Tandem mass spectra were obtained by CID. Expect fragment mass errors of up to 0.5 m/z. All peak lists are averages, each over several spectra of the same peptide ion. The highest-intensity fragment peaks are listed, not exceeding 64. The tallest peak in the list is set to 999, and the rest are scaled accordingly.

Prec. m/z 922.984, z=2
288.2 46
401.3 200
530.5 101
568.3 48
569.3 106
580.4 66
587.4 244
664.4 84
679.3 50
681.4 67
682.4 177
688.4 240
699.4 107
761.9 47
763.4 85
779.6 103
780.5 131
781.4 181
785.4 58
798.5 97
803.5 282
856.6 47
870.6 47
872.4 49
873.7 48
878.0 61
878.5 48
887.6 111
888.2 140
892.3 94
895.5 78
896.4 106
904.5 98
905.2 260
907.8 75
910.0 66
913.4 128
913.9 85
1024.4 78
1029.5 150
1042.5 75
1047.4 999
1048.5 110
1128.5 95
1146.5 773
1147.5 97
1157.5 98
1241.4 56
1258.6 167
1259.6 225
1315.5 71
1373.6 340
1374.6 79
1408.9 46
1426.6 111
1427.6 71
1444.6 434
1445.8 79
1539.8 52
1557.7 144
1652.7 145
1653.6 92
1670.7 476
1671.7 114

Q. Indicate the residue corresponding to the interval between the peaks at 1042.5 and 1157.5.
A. With a residue mass of 115.0, aspartate (D) matches the gap of 115.0.

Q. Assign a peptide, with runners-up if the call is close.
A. TSVIANLVDEDTGELIR
Match confidence: very high, 99%

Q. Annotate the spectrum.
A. 401.3 is y3+ or b4+ | 530.5 is y4+ | 568.3 is b6-H2O+ | 569.3 is b6-NH3+ or y5-H2O+ | 587.4 is y5+ | 681.4 is b7-H2O+ | 682.4 is b7-NH3+ | 688.4 is y6+ | 699.4 is b7+ | 779.6 is y14++ | 780.5 is b8-H2O+ | 781.4 is b8-NH3+ | 785.4 is y7-H2O+ | 798.5 is b8+ | 803.5 is y7+ | 872.4 is y16++ | 895.5 is b9-H2O+ | 896.4 is b9-NH3+ | 913.4 is b9+ | 913.9 is parent-H2O++ | 1024.4 is b10-H2O+ | 1029.5 is y9-H2O+ | 1042.5 is b10+ | 1047.4 is y9+ | 1048.5 is y9+ M+1 | 1128.5 is y10-H2O+ | 1146.5 is y10+ | 1147.5 is y10+ M+1 | 1157.5 is b11+ | 1258.6 is b12+ | 1259.6 is y11+ | 1315.5 is b13+ | 1373.6 is y12+ | 1374.6 is y12+ M+1 | 1426.6 is b14-H2O+ or y13-H2O+ | 1444.6 is y13+ or b14+ | 1557.7 is y14+ or b15+ | 1652.7 is b16-H2O+ | 1653.6 is b16-H2O+ M+1 | 1670.7 is b16+ | 1671.7 is b16+ M+1

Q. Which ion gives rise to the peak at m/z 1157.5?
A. The peak at m/z 1157.5 belongs to b11+, i.e. the first 11 residues (TSVIANLVDED), charge 1+.

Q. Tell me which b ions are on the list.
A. b7, b8, b9, b10, b11, b12, b13 and b16.

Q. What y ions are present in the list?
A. y4, y5, y6, y7, y9, y10, y11, y12, y14 and y16.